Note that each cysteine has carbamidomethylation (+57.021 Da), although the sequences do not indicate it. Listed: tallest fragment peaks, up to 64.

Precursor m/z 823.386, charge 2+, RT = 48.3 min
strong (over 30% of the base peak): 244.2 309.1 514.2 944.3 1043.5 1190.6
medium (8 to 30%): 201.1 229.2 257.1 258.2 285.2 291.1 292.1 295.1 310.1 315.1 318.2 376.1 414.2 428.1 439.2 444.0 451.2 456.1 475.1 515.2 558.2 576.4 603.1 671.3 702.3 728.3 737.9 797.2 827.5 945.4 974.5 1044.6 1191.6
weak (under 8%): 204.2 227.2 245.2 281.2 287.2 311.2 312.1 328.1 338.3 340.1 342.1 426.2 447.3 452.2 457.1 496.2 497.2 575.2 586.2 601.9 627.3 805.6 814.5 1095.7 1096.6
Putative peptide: NGHFFVFCADLYR
Assignment confidence: confident, 99%
Calculated monoisotopic mass: 1644.7507 Da
Protein: FMN reductase (NADPH) (nfrA1, P39605)
Position in protein: 73-85
Protein's organism: Bacillus subtilis
Peak assignments:
* 281.2 = a3
* 291.1 = b3-H2O
* 309.1 = b3
* 338.3 = y2
* 428.1 = a4
* 439.2 = b4-NH3
* 451.2 = y3
* 452.2 = y3 iso1
* 456.1 = b4
* 457.1 = b4 iso1
* 575.2 = a5
* 586.2 = b5-NH3
* 603.1 = b5
* 702.3 = b6
* 737.9 = y11++
* 797.2 = y6
* 814.5 = precursor-H2O++
* 944.3 = y7
* 945.4 = y7 iso1
* 1043.5 = y8
* 1044.6 = y8 iso1
* 1190.6 = y9
* 1191.6 = y9 iso1

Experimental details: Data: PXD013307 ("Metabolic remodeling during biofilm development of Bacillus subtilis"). The sample was obtained from Bacillus subtilis subsp. subtilis NCIB 3610 = ATCC 6051 = DSM 10. Sample details: strain: NCIB 3610; material: pellicle biofilm cells; time: 32 h. Protein digestion was performed with trypsin. Fragmentation was carried out by HCD. Fragments were measured at unit resolution, so match them within 0.5 m/z.